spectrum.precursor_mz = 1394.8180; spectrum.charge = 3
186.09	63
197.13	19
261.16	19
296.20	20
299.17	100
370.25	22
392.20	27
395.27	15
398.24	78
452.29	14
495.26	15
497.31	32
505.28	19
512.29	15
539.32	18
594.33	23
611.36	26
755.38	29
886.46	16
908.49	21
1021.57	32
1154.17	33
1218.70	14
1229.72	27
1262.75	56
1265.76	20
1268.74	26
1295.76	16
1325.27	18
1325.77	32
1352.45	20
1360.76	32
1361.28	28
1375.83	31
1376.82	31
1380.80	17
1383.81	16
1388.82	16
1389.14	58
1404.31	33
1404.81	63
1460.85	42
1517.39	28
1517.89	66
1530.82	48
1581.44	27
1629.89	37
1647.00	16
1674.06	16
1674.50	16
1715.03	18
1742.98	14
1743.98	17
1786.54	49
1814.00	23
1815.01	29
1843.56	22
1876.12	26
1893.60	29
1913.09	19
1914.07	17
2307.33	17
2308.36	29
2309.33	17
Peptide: GQLVVNPEALKILSAITQPVVVVAIVGLYRTGKSYLMNK, probability 99%
Calculated mass: 4181.4014 Da
Precursor error: +7.4 ppm
Explained intensity: 77%
Backbone bonds with an ion: 22 of 38
Organism: Homo sapiens
Precursor neutral mass: 4181.432 Da
Order taken from the database: G1-Q2, P7-A9, S14-A15, T17-Q18, P19-V22, G27-K33, S34-Y35, N38-K39
Identified fragments: b2 at 186.09; int(PV) at 197.13; y2 at 261.16; int(PVV) at 296.20; b3 at 299.17; a4 at 370.25; y3 at 392.20; int(PVVV) at 395.27; b4 at 398.24; b5 at 497.31; y4 at 505.28; int(PEALK) at 539.32; b6-NH3 at 594.33; b6 at 611.36; y6 at 755.38; b9 at 908.49; b10 at 1021.57; y21^2+ at 1154.17; b12 at 1262.75; y23^2+ at 1268.74; y24^2+ at 1325.27; y24^2+ isotope at 1325.77; b13 at 1375.83; p-H2O^3+ at 1388.82; p-NH3^3+ at 1389.14; y26^2+ at 1404.31; y26^2+ isotope at 1404.81; y27^2+ at 1460.85; y28^2+ at 1517.39; y28^2+ isotope at 1517.89; y13 at 1530.82; y29^2+ at 1581.44; y14 at 1629.89; b16 at 1647.00; y15 at 1742.98; y15 isotope at 1743.98; y33^2+ at 1786.54; y16 at 1814.00; y16 isotope at 1815.01; y34^2+ at 1843.56; b18 at 1876.12; y17 at 1913.09; y21 at 2307.33

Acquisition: The analysed material came from Homo sapiens. Proteolysis was carried out with trypsin. Peptide fragmentation: HCD.